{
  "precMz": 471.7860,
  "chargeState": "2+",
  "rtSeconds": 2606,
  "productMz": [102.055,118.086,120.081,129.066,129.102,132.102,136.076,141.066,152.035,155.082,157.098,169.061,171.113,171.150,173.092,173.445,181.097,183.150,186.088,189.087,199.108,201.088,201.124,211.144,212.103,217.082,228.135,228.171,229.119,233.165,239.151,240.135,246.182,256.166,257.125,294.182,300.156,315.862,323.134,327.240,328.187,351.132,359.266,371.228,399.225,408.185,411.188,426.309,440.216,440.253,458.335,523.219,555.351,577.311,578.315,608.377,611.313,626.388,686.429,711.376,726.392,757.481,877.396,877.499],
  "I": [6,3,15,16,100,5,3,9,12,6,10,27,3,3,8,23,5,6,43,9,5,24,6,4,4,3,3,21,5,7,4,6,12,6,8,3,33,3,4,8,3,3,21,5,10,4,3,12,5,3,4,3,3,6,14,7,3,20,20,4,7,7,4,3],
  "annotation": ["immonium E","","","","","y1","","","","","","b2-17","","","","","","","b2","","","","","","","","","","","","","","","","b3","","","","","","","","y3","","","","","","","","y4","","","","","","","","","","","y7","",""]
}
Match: GQAEVVKVL, probability 98%
PTMs: none | Precursor mass error: +3.0 ppm | Intensity explained: 18% | Bond coverage: 5 of 8 | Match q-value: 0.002 | Precursor neutral mass: 941.557 Da

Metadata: The sample was obtained from Homo sapiens. Note that the peptides were measured with no protease digestion. Instrument for these spectra: Orbitrap Fusion.